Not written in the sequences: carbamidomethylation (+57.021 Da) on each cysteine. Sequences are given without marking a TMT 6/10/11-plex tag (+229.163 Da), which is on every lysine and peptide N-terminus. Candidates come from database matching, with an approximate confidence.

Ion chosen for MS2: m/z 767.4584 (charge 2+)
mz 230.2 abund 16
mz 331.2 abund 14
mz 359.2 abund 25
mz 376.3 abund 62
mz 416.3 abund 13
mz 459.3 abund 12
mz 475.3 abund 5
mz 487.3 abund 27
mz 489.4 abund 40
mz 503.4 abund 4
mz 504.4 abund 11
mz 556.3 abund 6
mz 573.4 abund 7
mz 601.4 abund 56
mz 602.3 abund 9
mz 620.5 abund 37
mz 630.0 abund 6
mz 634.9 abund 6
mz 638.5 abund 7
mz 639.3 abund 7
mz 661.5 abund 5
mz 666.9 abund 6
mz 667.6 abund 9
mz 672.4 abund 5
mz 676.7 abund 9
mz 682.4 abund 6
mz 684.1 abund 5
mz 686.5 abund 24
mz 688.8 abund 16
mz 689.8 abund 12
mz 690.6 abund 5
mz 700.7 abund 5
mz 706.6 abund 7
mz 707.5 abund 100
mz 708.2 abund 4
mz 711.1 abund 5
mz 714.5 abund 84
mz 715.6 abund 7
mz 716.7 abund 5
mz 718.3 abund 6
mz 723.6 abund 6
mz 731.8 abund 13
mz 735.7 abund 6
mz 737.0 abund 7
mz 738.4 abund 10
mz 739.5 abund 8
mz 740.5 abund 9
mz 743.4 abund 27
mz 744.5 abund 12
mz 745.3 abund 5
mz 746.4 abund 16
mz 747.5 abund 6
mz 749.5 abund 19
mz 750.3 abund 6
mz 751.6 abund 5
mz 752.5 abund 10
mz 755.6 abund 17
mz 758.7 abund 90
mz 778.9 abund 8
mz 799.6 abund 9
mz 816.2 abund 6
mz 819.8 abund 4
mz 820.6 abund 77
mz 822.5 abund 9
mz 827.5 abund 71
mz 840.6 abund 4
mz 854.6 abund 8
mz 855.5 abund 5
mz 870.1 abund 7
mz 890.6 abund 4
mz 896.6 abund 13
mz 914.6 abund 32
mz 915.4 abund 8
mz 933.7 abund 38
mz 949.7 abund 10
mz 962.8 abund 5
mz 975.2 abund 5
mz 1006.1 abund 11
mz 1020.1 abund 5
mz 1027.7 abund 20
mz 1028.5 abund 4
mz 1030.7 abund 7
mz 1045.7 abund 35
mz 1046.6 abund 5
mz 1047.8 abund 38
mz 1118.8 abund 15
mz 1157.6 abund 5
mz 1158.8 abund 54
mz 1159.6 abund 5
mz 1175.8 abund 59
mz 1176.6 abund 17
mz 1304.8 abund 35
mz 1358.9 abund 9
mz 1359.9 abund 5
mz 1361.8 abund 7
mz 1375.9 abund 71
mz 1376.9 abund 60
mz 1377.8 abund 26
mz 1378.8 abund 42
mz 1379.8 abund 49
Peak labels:
ion	m/z
y1	376.3
y2	489.4
y3	620.5
y4	707.5
y5	820.6
y6	933.7
y7	1047.8
y8	1118.8
y9	1175.8
b1	359.2
b2	416.3
b3	487.3
b4	601.4
b5	714.5
b6	827.5
b7	914.6
b8	1045.7
b9	1158.8
y7-NH3	1030.7
b7-H2O	896.6
b8-H2O	1027.7
a1	331.2
a3	459.3
a4	573.4
a5	686.5
a6	799.6
prec-H2O^2+	758.7
b4 13C	602.3
b5 13C	715.6
b7 13C	915.4
b8 13C	1046.6
b9 13C	1159.6
y9 13C	1176.6
Call: EGANLLSMLK [0.99]
PTMs: only the fixed ones
Elemental formula: C62[13C]8H122N14[15N]2O19S
Mass error: +1.3 ppm
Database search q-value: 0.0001
Protein: Pericentrin (PCNT, O95613)
Location: 1136-1145
Measured neutral mass: 1532.902 Da
Residues whose order the peaks leave open: none

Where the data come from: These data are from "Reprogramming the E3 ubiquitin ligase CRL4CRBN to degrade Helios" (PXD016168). Species sampled: Homo sapiens. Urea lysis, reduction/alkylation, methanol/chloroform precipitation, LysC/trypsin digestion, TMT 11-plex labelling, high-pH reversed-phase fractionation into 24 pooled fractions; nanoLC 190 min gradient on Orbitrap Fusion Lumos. The sample: run type: fraction series; strain: Jurkat; material: cells; health: T-cell acute lymphoblastic leukemia cell line; time: 4 hours; tmt channels: vehicle (DMSO) x3, ALV1 1 µM, ALV2 1 µM; fraction: 12. Proteins were proteolysed with trypsin. MS/MS on Orbitrap Fusion Lumos, fragmentation by CID. MS2 resolution: low (0.5 m/z tolerance).